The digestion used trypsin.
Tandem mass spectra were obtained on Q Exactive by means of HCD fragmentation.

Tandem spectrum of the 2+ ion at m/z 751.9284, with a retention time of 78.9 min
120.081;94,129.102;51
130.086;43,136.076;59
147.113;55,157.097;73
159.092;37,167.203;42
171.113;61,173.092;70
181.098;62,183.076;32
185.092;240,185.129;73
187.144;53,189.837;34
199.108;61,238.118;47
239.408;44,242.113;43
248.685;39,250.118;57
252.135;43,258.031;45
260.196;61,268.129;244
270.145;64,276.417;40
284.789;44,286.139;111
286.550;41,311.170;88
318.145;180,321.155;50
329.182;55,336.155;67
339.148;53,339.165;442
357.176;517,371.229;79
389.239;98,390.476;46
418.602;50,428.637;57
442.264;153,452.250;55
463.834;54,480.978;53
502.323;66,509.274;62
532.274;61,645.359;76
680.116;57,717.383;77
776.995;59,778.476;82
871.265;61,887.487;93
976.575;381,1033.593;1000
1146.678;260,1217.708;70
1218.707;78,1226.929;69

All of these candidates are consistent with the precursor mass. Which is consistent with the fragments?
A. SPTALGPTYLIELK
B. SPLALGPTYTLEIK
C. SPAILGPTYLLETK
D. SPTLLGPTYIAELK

Candidate A: SPTALGPTYLIELK.

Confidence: 99%
Peak identities: 147.113 (y1) | 260.196 (y2) | 389.239 (y3) | 502.323 (y4) | 778.476 (y6) | 976.575 (y8) | 1033.593 (y9) | 1146.678 (y10) | 1217.708 (y11) | 185.092 (b2) | 286.139 (b3) | 357.176 (b4) | 129.102 (y1-H2O) | 130.086 (y1-NH3) | 371.229 (y3-H2O) | 268.129 (b3-H2O) | 339.165 (b4-H2O) | 452.250 (b5-H2O) | 509.274 (b6-H2O) | 157.097 (a2) | 329.182 (a4) | 171.113 (int(LG)) | 173.092 (int(TA)) | 181.098 (int(PT-H2O)) | 185.129 (int(AL)) | 199.108 (int(PT)) | 252.135 (int(PTA-H2O)) | 270.145 (int(PTA)) | 717.383 (int(PTYLIE)) | 136.076 (Y immonium) | 1218.707 (y11 iso1)